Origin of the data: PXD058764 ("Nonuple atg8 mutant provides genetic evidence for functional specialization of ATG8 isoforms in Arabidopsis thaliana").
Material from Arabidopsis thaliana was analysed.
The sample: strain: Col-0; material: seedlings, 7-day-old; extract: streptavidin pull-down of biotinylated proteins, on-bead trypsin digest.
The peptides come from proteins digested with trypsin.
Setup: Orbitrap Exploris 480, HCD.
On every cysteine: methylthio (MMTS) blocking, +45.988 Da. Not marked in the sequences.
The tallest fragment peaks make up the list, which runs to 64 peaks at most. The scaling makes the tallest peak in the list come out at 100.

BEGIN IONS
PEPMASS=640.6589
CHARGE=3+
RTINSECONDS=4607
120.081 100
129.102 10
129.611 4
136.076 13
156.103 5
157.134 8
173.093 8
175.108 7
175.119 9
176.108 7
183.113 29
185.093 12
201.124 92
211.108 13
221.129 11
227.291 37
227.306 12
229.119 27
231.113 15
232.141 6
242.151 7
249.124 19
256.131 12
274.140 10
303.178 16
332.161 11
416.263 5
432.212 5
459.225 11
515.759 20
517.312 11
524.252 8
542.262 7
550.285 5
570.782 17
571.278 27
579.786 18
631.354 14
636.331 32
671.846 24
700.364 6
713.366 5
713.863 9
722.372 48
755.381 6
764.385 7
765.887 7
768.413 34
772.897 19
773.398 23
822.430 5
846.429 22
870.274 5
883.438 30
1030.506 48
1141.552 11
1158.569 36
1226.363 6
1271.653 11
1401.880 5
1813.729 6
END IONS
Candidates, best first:
- EVFTTAIQFDHNTIAGR, probability 99%
Mods: none | Molecular formula: C85H130N24O27 | Mass error: +0.6 ppm | Bond coverage: 15 of 16 | Precursor neutral mass: 1918.955 Da | Residues the ladder does not order: E1-V2
Annotation: 175.119 is y1; 232.141 is y2; 303.178 is y3; 416.263 is y4; 517.312 is y5; 631.354 is y6; 768.413 is y7; 883.438 is y8; 1030.506 is y9; 515.759 is y9++; 1158.569 is y10; 579.786 is y10++; 1271.653 is y11; 636.331 is y11++; 671.846 is y12++; 722.372 is y13++; 772.897 is y14++; 846.429 is y15++; 229.119 is b2; 1141.552 is y10-NH3; 570.782 is y10-H2O++; 571.278 is y10-NH3++; 713.366 is y13-H2O++; 713.863 is y13-NH3++; 764.385 is y14-NH3++; 211.108 is b2-H2O; 459.225 is b4-H2O; 201.124 is a2; 173.093 is internal-TA; 221.129 is internal-FT-CO; 231.113 is internal-FT-H2O; 242.151 is internal-IQ; 249.124 is internal-FT; 256.131 is internal-TTA-H2O; 274.140 is internal-TTA; 120.081 is imm F; 773.398 is y14++ isotope